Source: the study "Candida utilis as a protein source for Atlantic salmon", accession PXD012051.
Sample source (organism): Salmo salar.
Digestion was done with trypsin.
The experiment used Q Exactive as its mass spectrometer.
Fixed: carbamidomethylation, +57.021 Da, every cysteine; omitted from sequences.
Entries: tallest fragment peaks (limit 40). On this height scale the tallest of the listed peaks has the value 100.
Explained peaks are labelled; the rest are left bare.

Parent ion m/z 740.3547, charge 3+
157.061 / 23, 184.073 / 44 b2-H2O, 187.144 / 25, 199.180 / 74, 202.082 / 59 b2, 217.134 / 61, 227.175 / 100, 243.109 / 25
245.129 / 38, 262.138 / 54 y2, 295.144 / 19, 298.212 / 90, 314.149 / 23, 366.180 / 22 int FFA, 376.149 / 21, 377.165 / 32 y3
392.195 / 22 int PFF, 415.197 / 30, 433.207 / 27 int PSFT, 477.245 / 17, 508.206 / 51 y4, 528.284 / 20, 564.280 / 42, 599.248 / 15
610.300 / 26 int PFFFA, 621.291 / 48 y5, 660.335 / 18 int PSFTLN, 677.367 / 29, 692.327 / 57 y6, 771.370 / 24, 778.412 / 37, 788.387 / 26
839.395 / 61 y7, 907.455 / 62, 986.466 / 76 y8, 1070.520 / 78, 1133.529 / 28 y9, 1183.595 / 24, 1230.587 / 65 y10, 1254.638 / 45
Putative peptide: SNPSFTLNQPFFFALMDDK (confidence 99%)
PTMs: none; Order not shown by the fragments: S1-N2, P3-Q9, D18-K19